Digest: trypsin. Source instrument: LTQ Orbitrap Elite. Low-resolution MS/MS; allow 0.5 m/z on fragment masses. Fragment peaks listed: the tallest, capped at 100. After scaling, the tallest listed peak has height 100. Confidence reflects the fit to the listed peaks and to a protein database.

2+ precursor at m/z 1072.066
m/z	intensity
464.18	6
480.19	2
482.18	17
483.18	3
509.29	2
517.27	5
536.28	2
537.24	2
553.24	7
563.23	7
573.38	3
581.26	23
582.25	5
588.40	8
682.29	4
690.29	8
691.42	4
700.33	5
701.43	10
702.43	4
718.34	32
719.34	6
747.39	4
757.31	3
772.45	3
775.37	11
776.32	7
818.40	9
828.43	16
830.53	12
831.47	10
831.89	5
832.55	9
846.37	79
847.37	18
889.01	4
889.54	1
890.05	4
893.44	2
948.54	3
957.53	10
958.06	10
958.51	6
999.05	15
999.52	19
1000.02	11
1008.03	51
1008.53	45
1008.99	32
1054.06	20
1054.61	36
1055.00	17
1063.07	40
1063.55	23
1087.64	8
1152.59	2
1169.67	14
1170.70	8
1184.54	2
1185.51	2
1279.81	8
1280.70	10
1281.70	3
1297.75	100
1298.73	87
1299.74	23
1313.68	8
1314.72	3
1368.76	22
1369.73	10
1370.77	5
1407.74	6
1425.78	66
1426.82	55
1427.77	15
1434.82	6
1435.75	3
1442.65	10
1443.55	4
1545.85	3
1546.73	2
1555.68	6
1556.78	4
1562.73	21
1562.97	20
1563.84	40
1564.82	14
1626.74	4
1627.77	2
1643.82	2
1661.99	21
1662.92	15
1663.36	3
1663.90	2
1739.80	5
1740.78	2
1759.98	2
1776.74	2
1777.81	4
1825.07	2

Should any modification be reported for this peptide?
Modifications to report: none.

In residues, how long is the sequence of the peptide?
21 residues.

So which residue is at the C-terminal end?
Lysine, i.e. K.

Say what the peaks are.
| m/z | ion |
|---|---|
| 517.27 | y4 |
| 588.40 | y5 |
| 701.43 | y6 |
| 830.53 | y7 |
| 1087.64 | y10 |
| 1297.75 | y12 |
| 1368.76 | y13 |
| 1425.78 | y14 |
| 1562.73 | y15 |
| 1661.99 | y16 |
| 889.01 | y17(2+) |
| 957.53 | y18(2+) |
| 1008.03 | y19(2+) |
| 482.18 | b5 |
| 581.26 | b6 |
| 718.34 | b7 |
| 775.37 | b8 |
| 846.37 | b9 |
| 1184.54 | b13 |
| 1313.68 | b14 |
| 1442.65 | b15 |
| 1555.68 | b16 |
| 1626.74 | b17 |
| 1739.80 | b18 |
| 1279.81 | y12-H2O |
| 1280.70 | y12-NH3 |
| 1407.74 | y14-H2O |
| 1545.85 | y15-NH3 |
| 1643.82 | y16-H2O |
| 1759.98 | y17-NH3 |
| 948.54 | y18-H2O(2+) |
| 464.18 | b5-H2O |
| 563.23 | b6-H2O |
| 700.33 | b7-H2O |
| 757.31 | b8-H2O |
| 828.43 | b9-H2O |
| 553.24 | a6 |
| 690.29 | a7 |
| 747.39 | a8 |
| 818.40 | a9 |
| 999.05 | b20(2+) or y19-H2O(2+) |
| 1063.07 | precursor-H2O(2+) |
| 483.18 | b5 isotope |
| 582.25 | b6 isotope |
| 702.43 | y6 isotope |
| 719.34 | b7 isotope |
| 776.32 | b8 isotope |
| 847.37 | b9 isotope |
| 1281.70 | y12-NH3 isotope |
| 1298.73 | y12 isotope |
| 1314.72 | b14 isotope |
| 1369.73 | y13 isotope |
| 1426.82 | y14 isotope |
| 1443.55 | b15 isotope |
| 1546.73 | y15-NH3 isotope |
| 1556.78 | b16 isotope |
| 1627.77 | b17 isotope |
| 1662.92 | y16 isotope |
| 1740.78 | b18 isotope |

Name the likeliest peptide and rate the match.
AGTHDVHGAPLGAEEIALTRK, 0.99

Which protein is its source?
Transketolase (BAE27_14770, A0A1E7YWH2), residues 256 to 276.

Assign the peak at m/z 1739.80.
m/z 1739.80 is b18: the first 18 residues (AGTHDVHGAPLGAEEIAL), charge 1+.